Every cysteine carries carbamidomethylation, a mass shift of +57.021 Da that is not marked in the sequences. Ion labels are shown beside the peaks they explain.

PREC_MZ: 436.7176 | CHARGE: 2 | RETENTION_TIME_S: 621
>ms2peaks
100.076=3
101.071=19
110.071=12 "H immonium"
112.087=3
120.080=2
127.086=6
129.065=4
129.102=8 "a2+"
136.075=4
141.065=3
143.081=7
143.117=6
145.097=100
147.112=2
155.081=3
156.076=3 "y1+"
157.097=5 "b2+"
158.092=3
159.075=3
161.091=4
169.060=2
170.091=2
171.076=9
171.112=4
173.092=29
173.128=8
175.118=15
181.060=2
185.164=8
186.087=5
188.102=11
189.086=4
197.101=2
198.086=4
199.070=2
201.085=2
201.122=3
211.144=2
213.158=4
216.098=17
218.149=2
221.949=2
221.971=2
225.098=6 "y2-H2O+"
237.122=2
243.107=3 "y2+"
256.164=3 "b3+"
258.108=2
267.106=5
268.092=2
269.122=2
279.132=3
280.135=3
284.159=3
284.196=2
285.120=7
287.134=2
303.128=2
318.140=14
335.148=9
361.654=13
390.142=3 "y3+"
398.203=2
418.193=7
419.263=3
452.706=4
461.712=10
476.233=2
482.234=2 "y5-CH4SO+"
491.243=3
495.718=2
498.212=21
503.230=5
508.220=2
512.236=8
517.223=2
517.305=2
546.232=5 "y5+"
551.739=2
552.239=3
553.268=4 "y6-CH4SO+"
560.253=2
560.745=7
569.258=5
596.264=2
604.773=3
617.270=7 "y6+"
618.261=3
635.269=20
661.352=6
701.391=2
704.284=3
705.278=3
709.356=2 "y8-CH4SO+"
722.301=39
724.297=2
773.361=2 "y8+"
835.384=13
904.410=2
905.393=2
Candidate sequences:
1) VGVAGVM[Oxidation]SH - 0.90
Monoisotopic mass: 871.4222 Da
Precursor mass error: -1.8 ppm
Bonds covered: 7 of 8
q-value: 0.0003
Measured neutral mass: 871.421 Da
Termini: one end was not made by the enzyme

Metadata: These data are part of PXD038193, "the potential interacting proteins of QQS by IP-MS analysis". In terms of species, the sample is from Arabidopsis thaliana. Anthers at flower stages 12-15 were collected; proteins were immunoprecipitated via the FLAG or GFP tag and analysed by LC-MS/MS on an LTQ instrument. Conditions of this sample: material: anthers; time: flower stage 12-15; genotype: wild type; extract: anti-FLAG immunoprecipitation. The protease here was trypsin. Run on LTQ, fragmented with HCD.